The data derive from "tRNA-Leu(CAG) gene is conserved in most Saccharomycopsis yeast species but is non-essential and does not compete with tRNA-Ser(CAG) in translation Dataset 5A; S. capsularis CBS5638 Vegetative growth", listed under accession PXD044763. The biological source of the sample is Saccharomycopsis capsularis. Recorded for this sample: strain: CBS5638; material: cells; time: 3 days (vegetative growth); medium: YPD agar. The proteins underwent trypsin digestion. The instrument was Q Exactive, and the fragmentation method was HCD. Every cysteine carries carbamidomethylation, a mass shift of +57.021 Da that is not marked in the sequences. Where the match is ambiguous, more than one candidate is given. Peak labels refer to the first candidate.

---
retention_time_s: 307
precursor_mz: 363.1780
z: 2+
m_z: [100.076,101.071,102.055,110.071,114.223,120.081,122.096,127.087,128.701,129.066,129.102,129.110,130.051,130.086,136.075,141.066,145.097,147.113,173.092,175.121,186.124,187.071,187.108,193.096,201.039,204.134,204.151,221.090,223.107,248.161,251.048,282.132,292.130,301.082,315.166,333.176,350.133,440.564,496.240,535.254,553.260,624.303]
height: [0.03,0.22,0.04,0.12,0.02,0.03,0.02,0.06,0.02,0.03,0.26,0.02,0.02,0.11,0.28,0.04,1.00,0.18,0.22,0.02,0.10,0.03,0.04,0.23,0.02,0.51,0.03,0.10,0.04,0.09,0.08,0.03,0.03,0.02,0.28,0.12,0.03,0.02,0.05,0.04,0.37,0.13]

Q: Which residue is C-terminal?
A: Lysine, symbol K.

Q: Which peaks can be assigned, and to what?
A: a2 (145.10), y2 (204.13), y5 (553.26), imm. Y (136.08), y3-H2O (315.17), y1-H2O (129.10), int. GY-CO (193.10), int. AG-CO (101.07), b2 (173.09), y1 (147.11), y6 (624.30), y3 (333.18), y1-NH3 (130.09), int. GY (221.09), y2-H2O (186.12), y4 (496.24), imm. E (102.06), y2-NH3 (187.11), y5-H2O (535.25), int. AGY (292.13), int. AG (129.07), int. EG (187.07), int. GYE (350.13)

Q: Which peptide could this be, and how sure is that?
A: TAGYEGK
Confidence: very strong, 99%
Could also be: none

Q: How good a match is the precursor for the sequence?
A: The error is +3.1 ppm relative to the theoretical m/z of 363.1769.